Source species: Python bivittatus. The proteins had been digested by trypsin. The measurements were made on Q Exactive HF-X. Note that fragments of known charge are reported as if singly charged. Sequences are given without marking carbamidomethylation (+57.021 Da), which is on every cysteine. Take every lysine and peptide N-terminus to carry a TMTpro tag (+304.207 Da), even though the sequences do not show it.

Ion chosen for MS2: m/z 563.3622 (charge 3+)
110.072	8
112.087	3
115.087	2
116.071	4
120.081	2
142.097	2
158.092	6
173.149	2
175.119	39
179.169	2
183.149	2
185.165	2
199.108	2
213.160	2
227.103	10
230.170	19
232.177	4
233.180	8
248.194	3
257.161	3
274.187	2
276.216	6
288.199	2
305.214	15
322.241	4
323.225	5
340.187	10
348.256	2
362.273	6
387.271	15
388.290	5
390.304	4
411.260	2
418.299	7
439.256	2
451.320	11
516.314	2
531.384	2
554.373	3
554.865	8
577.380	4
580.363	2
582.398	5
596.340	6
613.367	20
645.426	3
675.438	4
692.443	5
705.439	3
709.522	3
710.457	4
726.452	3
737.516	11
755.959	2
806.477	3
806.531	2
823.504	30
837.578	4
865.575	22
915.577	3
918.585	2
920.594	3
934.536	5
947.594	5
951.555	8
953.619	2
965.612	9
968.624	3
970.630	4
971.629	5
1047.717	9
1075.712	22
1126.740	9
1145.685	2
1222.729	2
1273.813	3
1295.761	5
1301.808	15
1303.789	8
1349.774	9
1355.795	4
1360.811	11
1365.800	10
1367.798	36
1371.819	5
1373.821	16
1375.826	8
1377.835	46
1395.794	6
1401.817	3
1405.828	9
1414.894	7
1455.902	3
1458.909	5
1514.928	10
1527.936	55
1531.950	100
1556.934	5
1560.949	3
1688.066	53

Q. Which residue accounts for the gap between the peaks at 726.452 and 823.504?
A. The step is 97.052; proline (P) has residue mass 97.053 and matches it.

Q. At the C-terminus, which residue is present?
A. Arginine (R).

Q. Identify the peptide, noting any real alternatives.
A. {"KQPLPELVR": "99%"}

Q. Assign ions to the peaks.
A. 112.087 = immonium R-NH3, 158.092 = y(1)-NH3, 175.119 = y(1), 257.161 = y(2)-NH3, 274.187 = y(2), 305.214 = cleaved tag, 340.187 = LPE internal, 387.271 = y(3), 439.256 = PELV internal, 516.314 = y(4), 596.340 = y(5)-NH3, 613.367 = y(5), 709.522 = a(1), 726.452 = y(6), 737.516 = b(1), 806.477 = y(7)-NH3, 823.504 = y(7), 837.578 = a(2), 865.575 = b(2), 934.536 = y(8)-NH3, 951.555 = y(8), 1047.717 = a(4), 1075.712 = b(4), 1273.813 = a(6), 1301.808 = b(6), 1414.894 = b(7), 1688.066 = precursor

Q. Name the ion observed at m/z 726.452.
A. Assignment for m/z 726.452: y(6), i.e. the last 6 residues (LPELVR), charge 1+.

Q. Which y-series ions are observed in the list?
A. y1, y2, y3, y4, y5, y6, y7 and y8.